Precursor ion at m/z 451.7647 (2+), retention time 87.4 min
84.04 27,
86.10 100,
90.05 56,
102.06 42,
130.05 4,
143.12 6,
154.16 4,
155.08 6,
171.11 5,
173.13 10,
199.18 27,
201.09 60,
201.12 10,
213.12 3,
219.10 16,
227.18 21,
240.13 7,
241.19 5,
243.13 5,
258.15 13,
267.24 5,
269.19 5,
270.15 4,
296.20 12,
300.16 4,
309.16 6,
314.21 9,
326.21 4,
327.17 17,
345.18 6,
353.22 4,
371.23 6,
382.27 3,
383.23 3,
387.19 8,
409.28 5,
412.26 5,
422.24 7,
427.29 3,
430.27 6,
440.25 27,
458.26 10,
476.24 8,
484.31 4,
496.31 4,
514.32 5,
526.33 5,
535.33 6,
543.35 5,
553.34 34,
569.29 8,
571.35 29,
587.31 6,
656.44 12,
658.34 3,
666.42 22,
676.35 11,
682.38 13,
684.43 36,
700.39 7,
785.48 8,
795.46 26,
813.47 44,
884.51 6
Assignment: LLSLSGLEA
Match probability: 99%
Molecular formula: C40H71N9O14 | Calculated monoisotopic mass: 901.5120 Da | Explained intensity: 80% | Backbone bonds with an ion: 7 of 8 | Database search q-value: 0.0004 | Source protein: Beta-2-microglobulin (B2M, P61769) | Observed mass: 901.515 Da
Peak identities:
m/z 84.04: imm. E-H2O
m/z 86.10: imm. L/I
m/z 90.05: y1
m/z 102.06: imm. E
m/z 143.12: int(GL-CO)
m/z 171.11: int(GL)
m/z 173.13: int(LS-CO)
m/z 199.18: a2
m/z 201.09: y2-H2O
m/z 201.12: int(LS)
m/z 219.10: y2
m/z 227.18: b2
m/z 240.13: int(LSG-H2O)
m/z 243.13: int(LE)
m/z 258.15: int(LSG)
m/z 296.20: b3-H2O
m/z 300.16: int(GLE)
m/z 314.21: b3
m/z 345.18: int(SLSG)
m/z 371.23: int(LSGL)
m/z 387.19: int(SGLE)
m/z 409.28: b4-H2O
m/z 427.29: b4
m/z 476.24: y5
m/z 496.31: b5-H2O
m/z 514.32: b5
m/z 543.35: a6
m/z 553.34: b6-H2O
m/z 571.35: b6
m/z 656.44: a7
m/z 658.34: y7-H2O
m/z 666.42: b7-H2O
m/z 676.35: y7
m/z 684.43: b7
m/z 785.48: a8
m/z 795.46: b8-H2O
m/z 813.47: b8

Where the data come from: This one is from Homo sapiens. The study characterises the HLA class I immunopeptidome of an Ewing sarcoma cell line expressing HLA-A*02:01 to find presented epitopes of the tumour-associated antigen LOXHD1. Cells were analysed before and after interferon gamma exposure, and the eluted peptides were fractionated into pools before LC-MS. Conditions of this sample: run type: fraction series; strain: SK-N-MC expressing HLA-A*02:01; material: cells; health: Ewing sarcoma; treatment: untreated; extract: HLA class I peptides (bb7.2 immunoprecipitation); fraction: 6. The peptides were measured without protease digestion. Mass spectrometer used: Orbitrap Fusion.